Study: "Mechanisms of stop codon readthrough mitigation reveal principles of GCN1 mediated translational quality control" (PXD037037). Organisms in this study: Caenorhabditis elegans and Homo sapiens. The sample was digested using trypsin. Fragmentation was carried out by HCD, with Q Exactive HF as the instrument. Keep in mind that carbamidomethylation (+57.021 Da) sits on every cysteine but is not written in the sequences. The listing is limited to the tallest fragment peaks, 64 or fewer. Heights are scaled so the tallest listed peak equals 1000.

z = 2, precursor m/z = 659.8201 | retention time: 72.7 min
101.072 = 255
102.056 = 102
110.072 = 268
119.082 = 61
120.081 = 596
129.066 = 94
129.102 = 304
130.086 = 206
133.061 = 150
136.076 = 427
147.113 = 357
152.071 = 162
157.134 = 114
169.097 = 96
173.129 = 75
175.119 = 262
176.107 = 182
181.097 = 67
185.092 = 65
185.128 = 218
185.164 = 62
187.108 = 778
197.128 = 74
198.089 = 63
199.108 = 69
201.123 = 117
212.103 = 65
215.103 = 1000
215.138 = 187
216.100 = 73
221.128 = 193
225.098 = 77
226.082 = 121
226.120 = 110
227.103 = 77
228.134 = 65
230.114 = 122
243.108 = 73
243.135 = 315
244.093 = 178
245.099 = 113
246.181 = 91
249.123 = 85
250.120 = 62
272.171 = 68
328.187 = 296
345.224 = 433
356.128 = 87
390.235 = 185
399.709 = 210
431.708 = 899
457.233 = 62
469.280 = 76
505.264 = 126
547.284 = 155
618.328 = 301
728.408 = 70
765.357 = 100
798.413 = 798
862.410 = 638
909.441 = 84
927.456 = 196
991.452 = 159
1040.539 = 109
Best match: DVIEPM(ox)ASDGLR
Confidence in the match: confident
PTMs: oxidation on M6; Mass error: +1.7 ppm; Backbone bonds with an ion: 7 of 11; Protein: Calcium-transporting ATPase (mca-3, O76832); Protein's organism: Caenorhabditis elegans; Precursor neutral mass: 1317.626 Da; Order taken from the database: D1-V2, M6-A7, S8-D9, G10-L11
Assignments:
215.103 b2
431.708 y8++
798.413 y8-CH4SO
187.108 a2
862.410 y8
345.224 y3
328.187 b3
175.119 y1
399.709 y8-CH4SO++
927.456 y9-CH4SO
991.452 y9
547.284 y5
1040.539 y10-CH4SO
102.056 immonium E
765.357 y7
457.233 b4